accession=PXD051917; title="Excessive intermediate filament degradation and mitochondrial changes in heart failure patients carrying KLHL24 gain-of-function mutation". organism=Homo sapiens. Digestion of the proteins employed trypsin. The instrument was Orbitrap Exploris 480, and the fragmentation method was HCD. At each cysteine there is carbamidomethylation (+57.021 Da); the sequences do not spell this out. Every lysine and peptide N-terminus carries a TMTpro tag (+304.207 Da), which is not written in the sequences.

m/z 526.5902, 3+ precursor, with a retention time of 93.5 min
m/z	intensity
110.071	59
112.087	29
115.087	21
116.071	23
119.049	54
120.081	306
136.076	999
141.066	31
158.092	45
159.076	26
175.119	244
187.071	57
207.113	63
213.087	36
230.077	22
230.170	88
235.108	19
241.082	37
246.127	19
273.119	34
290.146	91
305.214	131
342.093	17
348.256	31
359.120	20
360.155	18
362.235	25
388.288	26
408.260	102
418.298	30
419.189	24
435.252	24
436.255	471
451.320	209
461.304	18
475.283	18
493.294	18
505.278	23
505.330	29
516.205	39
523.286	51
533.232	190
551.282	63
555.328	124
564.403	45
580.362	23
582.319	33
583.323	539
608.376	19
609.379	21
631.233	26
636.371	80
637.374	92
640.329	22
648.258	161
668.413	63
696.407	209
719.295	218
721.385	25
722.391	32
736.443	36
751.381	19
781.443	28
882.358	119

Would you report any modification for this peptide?
No modifications to list.

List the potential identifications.
MFLYADNEDR, probability 0.99

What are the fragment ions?
imm Y at 136.076, b2 at 583.323, b1 at 436.255, imm F at 120.081, y1 at 175.119, y6 at 719.295, b3 at 696.407, y4 at 533.232, y5 at 648.258, cleaved tag at 305.214, a2 at 555.328, y7 at 882.358, a1 at 408.260, y2 at 290.146, a3 at 668.413, int YA-CO at 207.113, int AD at 187.071, y1-NH3 at 158.092, y4-NH3 at 516.205, y2-NH3 at 273.119, imm R-NH3 at 112.087, y5-NH3 at 631.233, int AD-CO at 159.076, y3 at 419.189, int DN at 230.077, int DNE at 359.120, int YA at 235.108, y6 2+ at 360.155

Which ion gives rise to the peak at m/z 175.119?
m/z 175.119 corresponds to y1, i.e. the last residue (R), charge 1+.

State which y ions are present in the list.
y1, y2, y3, y4, y5, y6 and y7.